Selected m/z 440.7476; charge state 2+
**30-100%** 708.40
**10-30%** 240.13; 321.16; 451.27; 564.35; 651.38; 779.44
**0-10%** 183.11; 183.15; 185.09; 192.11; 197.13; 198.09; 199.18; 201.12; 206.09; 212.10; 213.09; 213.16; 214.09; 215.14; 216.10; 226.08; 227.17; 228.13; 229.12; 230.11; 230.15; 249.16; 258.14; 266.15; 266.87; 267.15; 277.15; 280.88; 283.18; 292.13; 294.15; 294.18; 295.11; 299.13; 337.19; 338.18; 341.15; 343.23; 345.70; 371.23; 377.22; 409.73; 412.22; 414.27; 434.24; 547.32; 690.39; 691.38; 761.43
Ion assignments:
338.18 y2
451.27 y3
564.35 y4
651.38 y5
708.40 y6
779.44 y7
230.11 b3
321.16 y2-NH3
434.24 y3-NH3
547.32 y4-NH3
690.39 y6-H2O
691.38 y6-NH3
345.70 y6-H2O++
761.43 y7-H2O
212.10 b3-H2O
299.13 b4-H2O
412.22 b5-H2O
183.11 internal SL-H2O
198.09 internal AGS-H2O
199.18 internal LL-CO
201.12 internal SL
216.10 internal AGS
227.17 internal LL
240.13 internal GSL-H2O
249.16 internal LY-CO
258.14 internal GSL
277.15 internal LY
371.23 internal GSLL
Peptide matches:
* TAGSLLYR (very strong)
Molecular formula: C39H65N11O12
Mass error: -0.9 ppm
Share of listed intensity explained: 85%
Neutral mass: 879.481 Da
Cleavage: one end was not made by the enzyme
Residues the ladder does not order: Y7-R8

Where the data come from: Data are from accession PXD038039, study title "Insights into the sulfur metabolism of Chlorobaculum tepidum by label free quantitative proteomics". The sample was taken from Chlorobaculum tepidum TLS. Proteolysis: trypsin. Fragmentation was done with HCD.